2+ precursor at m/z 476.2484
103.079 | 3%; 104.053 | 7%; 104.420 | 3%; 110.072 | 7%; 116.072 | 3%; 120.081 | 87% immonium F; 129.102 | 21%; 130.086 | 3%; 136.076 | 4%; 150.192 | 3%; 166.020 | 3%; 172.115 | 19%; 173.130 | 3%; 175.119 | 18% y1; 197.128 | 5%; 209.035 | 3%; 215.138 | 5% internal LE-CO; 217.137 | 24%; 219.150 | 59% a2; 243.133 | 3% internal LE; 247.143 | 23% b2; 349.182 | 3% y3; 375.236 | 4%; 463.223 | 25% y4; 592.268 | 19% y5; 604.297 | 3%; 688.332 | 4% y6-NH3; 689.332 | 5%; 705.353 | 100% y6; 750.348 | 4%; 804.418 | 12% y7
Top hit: FVLENSSR
Reliability: 99%
Alternatives: none in contention
Elemental formula: C41H66N12O14; Monoisotopic mass: 950.4821 Da; Mass error: +0.1 ppm; Intensity explained: 74%; Cleavages seen: 6 of 7; Measured neutral mass: 950.482 Da; Order not fixed by the main ion series: none

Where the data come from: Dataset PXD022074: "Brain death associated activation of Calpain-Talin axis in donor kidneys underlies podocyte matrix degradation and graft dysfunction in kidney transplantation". Organism: Homo sapiens. Sample details: run type: fraction series; material: kidney cortex biopsy, pooled; fraction: gel slice 09. Cleaved with trypsin. What were the spectra measured on? Q Exactive HF.